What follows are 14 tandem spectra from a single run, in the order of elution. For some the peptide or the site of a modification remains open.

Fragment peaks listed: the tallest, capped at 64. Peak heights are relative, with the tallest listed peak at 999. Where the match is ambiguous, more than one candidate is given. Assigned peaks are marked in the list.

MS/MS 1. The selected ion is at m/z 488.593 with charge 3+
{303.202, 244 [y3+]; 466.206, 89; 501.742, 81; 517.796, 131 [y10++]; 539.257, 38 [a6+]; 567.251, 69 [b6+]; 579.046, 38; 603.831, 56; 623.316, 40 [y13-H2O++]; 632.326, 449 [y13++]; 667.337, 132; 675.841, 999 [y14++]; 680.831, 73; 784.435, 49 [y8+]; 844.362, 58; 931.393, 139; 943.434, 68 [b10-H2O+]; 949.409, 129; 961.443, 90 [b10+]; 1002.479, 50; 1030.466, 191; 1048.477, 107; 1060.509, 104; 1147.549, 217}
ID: LSGGDHIH(ox)AGTVVGK
ID confidence: more likely than not

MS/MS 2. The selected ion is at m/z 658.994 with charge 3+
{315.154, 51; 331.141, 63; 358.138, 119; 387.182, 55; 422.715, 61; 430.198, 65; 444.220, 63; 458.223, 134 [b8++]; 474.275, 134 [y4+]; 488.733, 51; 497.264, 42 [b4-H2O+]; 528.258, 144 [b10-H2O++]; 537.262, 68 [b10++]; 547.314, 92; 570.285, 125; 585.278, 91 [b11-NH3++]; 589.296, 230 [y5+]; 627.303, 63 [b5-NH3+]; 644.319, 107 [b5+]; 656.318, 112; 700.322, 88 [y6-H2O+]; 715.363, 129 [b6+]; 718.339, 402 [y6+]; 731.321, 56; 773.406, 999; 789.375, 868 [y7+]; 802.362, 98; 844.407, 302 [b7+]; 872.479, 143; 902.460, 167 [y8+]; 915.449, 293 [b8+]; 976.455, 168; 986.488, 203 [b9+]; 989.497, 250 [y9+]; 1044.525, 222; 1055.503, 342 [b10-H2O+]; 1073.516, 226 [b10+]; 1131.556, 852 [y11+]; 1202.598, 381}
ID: LSEK(cam)EAEAASLAEDAQQK
ID confidence: about even
Runners-up: (cam)-LSEKEAEAASLAEDAQQK (less likely); LSE(cam)KEAEAASLAEDAQQK (less likely); LSEKE(cam)AEAASLAEDAQQK (less likely)

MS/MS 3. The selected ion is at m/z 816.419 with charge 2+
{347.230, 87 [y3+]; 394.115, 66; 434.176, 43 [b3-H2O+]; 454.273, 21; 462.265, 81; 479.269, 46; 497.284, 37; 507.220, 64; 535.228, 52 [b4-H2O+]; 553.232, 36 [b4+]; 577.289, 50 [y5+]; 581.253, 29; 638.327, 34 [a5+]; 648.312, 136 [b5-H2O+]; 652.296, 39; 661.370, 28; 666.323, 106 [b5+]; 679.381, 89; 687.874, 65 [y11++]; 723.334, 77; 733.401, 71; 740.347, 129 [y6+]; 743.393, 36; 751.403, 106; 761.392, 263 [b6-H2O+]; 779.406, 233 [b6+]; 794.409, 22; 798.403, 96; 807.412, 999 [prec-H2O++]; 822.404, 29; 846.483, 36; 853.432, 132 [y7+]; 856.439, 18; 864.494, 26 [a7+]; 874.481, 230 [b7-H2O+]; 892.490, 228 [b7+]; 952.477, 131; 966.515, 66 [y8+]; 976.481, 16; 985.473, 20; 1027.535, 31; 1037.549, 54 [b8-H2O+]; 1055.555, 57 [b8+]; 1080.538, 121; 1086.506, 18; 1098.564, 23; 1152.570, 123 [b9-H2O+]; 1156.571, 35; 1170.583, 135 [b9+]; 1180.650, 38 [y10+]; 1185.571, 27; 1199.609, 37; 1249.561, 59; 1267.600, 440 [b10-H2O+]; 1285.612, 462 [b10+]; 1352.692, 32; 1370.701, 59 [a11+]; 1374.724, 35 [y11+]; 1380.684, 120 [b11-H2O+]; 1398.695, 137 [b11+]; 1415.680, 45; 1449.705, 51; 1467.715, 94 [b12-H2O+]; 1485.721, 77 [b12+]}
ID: EQH(cam)TLIIYDDLSK
ID confidence: more likely than not

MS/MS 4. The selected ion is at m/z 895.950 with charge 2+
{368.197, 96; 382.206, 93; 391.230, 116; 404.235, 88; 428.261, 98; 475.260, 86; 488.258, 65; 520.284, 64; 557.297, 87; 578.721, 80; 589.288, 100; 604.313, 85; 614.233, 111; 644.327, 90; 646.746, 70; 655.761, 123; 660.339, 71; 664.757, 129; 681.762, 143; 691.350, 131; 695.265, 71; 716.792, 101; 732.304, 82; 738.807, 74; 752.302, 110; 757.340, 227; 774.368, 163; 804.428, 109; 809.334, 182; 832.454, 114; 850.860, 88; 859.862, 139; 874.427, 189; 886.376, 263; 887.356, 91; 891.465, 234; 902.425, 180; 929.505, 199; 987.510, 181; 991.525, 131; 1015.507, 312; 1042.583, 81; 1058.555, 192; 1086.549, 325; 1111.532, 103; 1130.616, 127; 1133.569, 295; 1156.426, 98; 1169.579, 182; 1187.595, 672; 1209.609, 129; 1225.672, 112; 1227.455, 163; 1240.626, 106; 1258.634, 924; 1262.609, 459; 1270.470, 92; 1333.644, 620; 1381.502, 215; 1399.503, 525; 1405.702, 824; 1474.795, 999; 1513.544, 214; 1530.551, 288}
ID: unknown

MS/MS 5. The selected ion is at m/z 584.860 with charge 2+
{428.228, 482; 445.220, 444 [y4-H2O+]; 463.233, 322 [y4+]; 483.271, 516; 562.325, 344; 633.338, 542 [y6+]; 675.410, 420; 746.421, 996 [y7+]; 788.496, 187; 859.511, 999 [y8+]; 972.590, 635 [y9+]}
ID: VPLILGIW(ox)GGK
ID confidence: more likely than not

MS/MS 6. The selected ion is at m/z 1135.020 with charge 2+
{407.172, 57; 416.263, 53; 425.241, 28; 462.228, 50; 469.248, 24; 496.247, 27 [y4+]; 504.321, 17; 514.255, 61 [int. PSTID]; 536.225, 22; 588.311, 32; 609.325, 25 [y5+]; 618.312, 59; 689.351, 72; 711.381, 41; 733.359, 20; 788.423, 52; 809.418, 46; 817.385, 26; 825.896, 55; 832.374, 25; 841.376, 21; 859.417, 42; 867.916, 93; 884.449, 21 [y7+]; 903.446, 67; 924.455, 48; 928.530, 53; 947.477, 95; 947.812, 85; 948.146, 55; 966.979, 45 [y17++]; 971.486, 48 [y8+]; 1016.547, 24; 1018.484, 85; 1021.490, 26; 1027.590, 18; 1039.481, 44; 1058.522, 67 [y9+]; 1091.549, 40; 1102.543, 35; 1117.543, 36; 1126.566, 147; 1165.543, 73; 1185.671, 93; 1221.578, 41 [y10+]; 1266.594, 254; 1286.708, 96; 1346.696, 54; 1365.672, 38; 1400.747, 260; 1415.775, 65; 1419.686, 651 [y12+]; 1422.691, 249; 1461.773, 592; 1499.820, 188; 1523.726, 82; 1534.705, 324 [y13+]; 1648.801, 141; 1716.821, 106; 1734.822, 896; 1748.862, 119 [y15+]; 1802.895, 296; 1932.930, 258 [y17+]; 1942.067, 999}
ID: TSM(ox)PSTIDPTYSSFQIDSFK picked at isotope +1
ID confidence: highly likely

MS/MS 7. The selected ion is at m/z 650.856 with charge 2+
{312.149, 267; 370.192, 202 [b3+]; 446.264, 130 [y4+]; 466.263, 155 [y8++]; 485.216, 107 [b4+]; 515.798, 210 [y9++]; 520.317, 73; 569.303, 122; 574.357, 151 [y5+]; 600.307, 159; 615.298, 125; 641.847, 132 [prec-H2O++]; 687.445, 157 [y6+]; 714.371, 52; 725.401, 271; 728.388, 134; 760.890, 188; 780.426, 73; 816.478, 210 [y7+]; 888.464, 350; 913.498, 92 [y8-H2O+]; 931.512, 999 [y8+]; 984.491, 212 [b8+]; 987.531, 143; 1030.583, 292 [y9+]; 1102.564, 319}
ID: (fo)-ELVDELKEIGK
ID confidence: highly likely

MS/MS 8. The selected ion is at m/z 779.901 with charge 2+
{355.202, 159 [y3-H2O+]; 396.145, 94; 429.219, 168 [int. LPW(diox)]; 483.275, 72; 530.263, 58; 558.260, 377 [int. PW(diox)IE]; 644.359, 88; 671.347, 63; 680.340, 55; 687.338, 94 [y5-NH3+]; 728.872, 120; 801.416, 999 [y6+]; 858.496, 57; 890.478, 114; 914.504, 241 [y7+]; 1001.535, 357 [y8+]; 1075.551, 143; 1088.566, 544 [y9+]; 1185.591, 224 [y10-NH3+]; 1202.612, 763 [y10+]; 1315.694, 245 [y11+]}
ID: GWLNSSLPW(diox)IEPK
ID confidence: highly likely

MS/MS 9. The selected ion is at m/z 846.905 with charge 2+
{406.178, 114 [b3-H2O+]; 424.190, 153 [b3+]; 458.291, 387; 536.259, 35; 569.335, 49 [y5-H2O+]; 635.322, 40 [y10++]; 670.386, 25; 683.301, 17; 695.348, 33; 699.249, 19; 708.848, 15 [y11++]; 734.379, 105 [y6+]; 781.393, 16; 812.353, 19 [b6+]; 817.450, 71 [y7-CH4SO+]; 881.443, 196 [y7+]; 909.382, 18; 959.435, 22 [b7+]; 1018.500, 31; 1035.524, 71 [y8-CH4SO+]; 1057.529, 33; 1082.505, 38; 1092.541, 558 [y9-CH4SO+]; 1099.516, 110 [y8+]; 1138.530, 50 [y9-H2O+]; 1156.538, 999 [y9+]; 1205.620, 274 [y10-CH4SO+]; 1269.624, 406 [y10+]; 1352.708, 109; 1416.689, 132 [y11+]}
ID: EFFLGW(diox)FM(ox)EPLTK
ID confidence: highly likely

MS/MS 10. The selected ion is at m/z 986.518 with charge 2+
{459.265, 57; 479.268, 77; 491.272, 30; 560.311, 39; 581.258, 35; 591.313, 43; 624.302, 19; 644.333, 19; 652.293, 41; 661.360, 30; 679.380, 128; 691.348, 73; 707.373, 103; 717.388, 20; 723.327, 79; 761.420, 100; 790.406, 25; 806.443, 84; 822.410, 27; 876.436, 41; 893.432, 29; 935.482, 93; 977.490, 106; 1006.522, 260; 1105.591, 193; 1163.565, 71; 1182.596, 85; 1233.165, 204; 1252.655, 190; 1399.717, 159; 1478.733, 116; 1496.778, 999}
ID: none found

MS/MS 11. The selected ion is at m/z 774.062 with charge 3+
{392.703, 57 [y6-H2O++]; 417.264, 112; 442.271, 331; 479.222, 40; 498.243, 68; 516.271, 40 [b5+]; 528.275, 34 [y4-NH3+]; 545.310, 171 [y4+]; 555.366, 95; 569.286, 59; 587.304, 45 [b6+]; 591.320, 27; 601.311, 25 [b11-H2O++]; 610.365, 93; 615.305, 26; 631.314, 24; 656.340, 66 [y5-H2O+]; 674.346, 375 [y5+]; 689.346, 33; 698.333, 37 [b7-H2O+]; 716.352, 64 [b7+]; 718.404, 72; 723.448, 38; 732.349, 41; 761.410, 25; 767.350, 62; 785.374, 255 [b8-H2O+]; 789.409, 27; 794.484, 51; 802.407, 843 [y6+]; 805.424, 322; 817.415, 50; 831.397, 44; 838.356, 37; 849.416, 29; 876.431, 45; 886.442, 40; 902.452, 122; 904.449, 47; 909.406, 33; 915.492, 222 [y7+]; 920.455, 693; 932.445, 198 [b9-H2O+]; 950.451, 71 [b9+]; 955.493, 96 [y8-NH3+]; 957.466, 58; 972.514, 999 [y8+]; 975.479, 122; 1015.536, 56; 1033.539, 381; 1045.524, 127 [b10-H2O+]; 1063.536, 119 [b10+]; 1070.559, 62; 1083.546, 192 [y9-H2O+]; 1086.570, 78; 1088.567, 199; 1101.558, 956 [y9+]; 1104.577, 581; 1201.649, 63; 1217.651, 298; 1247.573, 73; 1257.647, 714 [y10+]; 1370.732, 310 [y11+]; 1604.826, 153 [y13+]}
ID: TLTAEAESFLK(fo)EGIQEQLER
ID confidence: highly likely

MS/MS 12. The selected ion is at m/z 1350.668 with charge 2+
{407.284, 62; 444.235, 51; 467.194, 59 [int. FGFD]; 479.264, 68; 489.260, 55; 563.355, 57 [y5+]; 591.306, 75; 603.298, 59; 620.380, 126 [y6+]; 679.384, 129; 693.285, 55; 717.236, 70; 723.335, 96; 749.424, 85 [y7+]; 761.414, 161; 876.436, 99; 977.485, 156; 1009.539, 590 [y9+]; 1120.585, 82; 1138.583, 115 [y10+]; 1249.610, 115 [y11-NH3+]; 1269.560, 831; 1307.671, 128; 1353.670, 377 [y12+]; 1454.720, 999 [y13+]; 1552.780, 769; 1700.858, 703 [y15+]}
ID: GQVFGFDTFFVTSQEPYEGGVLFK picked at isotope +1
ID confidence: highly likely

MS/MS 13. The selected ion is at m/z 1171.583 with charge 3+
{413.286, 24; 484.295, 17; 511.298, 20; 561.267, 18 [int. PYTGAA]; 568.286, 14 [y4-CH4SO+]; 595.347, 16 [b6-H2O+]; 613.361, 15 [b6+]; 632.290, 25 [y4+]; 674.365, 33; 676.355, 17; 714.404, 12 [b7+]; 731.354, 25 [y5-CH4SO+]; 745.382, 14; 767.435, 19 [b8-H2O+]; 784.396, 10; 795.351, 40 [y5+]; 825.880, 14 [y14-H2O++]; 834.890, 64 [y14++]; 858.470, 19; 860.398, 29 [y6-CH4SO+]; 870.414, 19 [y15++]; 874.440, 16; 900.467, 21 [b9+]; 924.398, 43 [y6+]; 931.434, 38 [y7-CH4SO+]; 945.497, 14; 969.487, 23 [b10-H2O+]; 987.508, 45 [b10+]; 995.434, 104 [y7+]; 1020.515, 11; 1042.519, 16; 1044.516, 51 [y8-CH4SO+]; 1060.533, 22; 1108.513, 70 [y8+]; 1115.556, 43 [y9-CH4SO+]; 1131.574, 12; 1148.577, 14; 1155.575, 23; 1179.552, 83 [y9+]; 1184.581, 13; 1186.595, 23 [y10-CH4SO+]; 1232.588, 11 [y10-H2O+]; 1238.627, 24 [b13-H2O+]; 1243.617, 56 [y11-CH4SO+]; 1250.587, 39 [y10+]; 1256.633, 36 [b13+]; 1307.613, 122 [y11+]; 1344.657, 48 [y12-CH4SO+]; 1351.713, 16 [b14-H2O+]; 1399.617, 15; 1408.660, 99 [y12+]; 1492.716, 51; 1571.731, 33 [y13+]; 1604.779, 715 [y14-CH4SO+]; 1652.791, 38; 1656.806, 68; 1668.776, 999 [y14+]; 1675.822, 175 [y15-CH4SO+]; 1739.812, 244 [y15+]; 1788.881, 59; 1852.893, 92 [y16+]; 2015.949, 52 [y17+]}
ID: TIVVAETADSPATLQYLAPYTGAALAEYFM(ox)YR
ID confidence: almost certain

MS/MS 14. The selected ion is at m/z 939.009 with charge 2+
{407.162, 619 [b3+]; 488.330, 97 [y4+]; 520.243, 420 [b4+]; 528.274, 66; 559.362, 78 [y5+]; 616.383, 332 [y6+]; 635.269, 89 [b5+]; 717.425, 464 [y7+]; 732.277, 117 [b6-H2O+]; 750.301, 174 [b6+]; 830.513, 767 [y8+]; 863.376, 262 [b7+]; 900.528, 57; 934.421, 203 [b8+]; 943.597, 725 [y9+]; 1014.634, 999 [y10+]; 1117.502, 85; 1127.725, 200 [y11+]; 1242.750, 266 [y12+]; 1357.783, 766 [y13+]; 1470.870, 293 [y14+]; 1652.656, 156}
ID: (fo)-SQYLDDIAILTGATVIR
ID confidence: more likely than not
Runners-up: S(fo)QYLDDIAILTGATVIR (less likely)

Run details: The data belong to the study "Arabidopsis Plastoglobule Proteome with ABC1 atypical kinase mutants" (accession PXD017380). Species sampled: Arabidopsis thaliana. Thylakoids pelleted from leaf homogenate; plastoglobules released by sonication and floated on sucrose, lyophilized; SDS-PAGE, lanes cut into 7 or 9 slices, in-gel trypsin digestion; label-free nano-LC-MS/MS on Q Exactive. Recorded for this sample: strain: Col-0; time: 2.5 weeks growth; medium: soil, 16 hour photoperiod. Proteins were subjected to digestion with trypsin. Spectra from Q Exactive.